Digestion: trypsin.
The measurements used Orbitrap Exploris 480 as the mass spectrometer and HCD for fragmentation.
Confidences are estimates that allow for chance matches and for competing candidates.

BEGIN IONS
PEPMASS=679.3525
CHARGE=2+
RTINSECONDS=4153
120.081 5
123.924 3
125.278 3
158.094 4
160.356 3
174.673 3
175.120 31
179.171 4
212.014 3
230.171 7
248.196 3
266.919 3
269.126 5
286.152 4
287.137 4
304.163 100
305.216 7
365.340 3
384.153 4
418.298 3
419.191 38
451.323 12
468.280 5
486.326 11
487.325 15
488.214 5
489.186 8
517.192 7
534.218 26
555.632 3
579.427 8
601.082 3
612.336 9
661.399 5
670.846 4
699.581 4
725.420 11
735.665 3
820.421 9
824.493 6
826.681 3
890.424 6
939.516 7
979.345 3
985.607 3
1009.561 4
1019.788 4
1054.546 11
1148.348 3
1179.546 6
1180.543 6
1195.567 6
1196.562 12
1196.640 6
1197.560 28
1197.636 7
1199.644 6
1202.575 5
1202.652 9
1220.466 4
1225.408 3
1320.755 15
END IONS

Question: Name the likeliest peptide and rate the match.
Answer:
* (+304.21)-YGSIVDDER (0.99)

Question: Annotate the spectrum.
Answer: 304.163 -> y2; 419.191 -> y3; 175.120 -> y1; 534.218 -> y4; 725.420 -> b4; 1054.546 -> b7; 612.336 -> b3; 939.516 -> b6; 517.192 -> y4-NH3; 305.216 -> tag ion; 890.424 -> y8; 824.493 -> b5; 468.280 -> b1; 286.152 -> y2-H2O; 670.846 -> prec-NH3^2+; 158.094 -> y1-NH3; 287.137 -> y2-NH3

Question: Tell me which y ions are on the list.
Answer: y1, y2, y3, y4 and y8.

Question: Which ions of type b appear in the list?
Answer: b1, b3, b4, b5, b6 and b7.

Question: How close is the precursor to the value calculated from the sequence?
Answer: Calc. m/z 679.3496, error +4.3 ppm.